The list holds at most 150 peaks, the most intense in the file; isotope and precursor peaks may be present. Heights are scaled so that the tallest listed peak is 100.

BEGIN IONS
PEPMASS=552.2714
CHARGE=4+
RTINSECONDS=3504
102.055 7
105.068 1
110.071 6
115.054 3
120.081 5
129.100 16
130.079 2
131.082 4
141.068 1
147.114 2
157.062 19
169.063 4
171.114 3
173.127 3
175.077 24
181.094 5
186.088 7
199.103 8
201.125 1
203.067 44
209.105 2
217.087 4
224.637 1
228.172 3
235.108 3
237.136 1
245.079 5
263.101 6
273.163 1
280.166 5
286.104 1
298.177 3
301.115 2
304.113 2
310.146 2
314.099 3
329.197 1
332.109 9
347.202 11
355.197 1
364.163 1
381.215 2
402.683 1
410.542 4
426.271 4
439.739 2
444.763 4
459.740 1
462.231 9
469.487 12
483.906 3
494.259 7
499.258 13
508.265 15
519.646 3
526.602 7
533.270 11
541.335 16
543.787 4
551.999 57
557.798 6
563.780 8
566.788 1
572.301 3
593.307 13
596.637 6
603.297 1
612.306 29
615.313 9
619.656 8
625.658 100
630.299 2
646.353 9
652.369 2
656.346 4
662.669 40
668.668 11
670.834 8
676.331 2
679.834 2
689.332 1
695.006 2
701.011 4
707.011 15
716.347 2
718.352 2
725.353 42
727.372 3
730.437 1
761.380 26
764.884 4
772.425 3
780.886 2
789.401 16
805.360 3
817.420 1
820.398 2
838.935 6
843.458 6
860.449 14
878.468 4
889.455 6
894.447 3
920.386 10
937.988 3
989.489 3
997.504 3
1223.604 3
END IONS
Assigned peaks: 625.66 is y17³⁺ | 203.07 is b2 | 725.35 is y13²⁺ | 612.31 is y11²⁺ | 761.38 is y7 | 789.40 is y14²⁺ | 707.01 is y19³⁺ | 860.45 is y8 | 499.26 is y9²⁺ | 593.31 is y16³⁺ | 533.27 is y5 | 347.20 is y3 | 668.67 is y18³⁺ | 332.11 is b3 | 462.23 is y4 | 646.35 is y6 | 563.78 is y10²⁺ | 102.06 is E immonium | 526.60 is y14³⁺ | 110.07 is H immonium | 838.94 is y15²⁺ | 889.46 is y16²⁺ | 245.08 is int(DE) | 280.17 is int(PTV-H2O) | 426.27 is int(PTVK) | 314.10 is b3-H2O | 228.17 is int(VK) | 1223.60 is y11 | 937.99 is y17²⁺ | 483.91 is y13³⁺ | 298.18 is int(PTV) | 997.50 is y9 | 173.13 is int(TV-CO) | 780.89 is y14-NH3²⁺ | 652.37 is int(PTVKPE) | 716.35 is y13-H2O²⁺ | 304.11 is a3 | 603.30 is y11-H2O²⁺ | 201.13 is int(TV) | 364.16 is int(PEH) | 329.20 is y3-H2O | 237.14 is int(HV) | 355.20 is int(KPE)
Peptide matches: {"SDEPTVKPEPEHVDIADTAR": 0.99}
PTMs: none; Precursor error: +0.7 ppm; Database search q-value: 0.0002; Residues the ladder does not order: P8-E9, T18-R20

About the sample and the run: Sample source (organism): Heligmosomoides polygyrus bakeri. Recorded for this sample: material: excretory-secretory products; time: L4 stage (6 days post infection). Proteolysis: trypsin. Spectra from LTQ Orbitrap Elite.